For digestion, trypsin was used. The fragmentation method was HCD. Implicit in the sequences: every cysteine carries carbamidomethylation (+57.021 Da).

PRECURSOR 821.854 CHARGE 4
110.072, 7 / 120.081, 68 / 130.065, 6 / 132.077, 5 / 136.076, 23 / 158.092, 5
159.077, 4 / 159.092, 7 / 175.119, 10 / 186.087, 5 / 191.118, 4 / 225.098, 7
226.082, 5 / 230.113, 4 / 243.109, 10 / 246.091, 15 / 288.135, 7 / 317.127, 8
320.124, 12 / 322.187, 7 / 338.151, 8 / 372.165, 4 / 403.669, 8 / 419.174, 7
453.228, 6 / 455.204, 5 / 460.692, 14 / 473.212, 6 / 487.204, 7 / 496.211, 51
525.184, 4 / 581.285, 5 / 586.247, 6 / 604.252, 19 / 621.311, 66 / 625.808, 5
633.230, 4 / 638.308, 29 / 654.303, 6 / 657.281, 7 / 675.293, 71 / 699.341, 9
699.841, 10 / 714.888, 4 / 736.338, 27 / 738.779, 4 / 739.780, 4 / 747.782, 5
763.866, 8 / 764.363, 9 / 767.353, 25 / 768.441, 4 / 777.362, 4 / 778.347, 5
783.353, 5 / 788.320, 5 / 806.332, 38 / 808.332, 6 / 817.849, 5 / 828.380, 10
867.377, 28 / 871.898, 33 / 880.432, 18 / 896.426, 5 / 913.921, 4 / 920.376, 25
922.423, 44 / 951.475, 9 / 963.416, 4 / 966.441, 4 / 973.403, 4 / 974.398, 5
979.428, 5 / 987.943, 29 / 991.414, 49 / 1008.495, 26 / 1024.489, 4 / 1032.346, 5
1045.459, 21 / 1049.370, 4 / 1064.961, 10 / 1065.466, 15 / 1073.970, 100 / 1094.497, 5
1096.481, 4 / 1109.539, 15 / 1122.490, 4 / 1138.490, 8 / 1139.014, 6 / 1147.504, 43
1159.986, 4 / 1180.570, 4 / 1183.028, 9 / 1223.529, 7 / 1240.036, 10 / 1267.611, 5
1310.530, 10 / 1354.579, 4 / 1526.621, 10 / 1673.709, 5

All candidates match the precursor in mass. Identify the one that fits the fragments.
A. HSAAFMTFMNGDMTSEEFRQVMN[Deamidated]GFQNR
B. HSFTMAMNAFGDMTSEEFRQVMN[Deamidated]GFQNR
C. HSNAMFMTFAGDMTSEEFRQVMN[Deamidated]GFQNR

The answer is B, HSFTMAMNAFGDMTSEEFRQVMN[Deamidated]GFQNR.

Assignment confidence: 99%
Annotation: 110.072 is Imm-H, 120.081 is Imm-F, 158.092 is y1-NH3, 175.119 is y1, 186.087 is int NA, 225.098 is b2, 243.109 is int QN, 246.091 is int MN, 317.127 is int AMN, 320.124 is int FGD, 338.151 is b6 2+, 372.165 is b3, 403.669 is b7 2+, 455.204 is b4-H2O, 460.692 is b8 2+, 473.212 is b4, 487.204 is b9-H2O 2+, 496.211 is b9 2+, 586.247 is b5-H2O, 604.252 is b5, 621.311 is y5, 625.808 is y10 2+, 657.281 is b6-H2O, 675.293 is b6, 699.341 is y11 2+, 699.841 is y11 2+ iso1, 736.338 is y6, 763.866 is y12 2+, 764.363 is y12 2+ iso1, 788.320 is b7-H2O, 806.332 is b7, 828.380 is y13 2+, 867.377 is y7, 871.898 is y14 2+, 920.376 is b8, 922.423 is y15 2+, 963.416 is a9, 966.441 is y8, 973.403 is b9-H2O, 974.398 is b9-H2O iso1, 979.428 is y16-NH3 2+, 987.943 is y16 2+, 991.414 is b9, 1045.459 is y17 2+, 1064.961 is y18-H2O 2+, 1065.466 is y18-H2O 2+ iso1, 1073.970 is y18 2+, 1094.497 is y9, 1138.490 is b10, 1147.504 is y19 2+, 1159.986 is b20 2+, 1183.028 is y20 2+, 1240.036 is y21 2+, 1310.530 is b12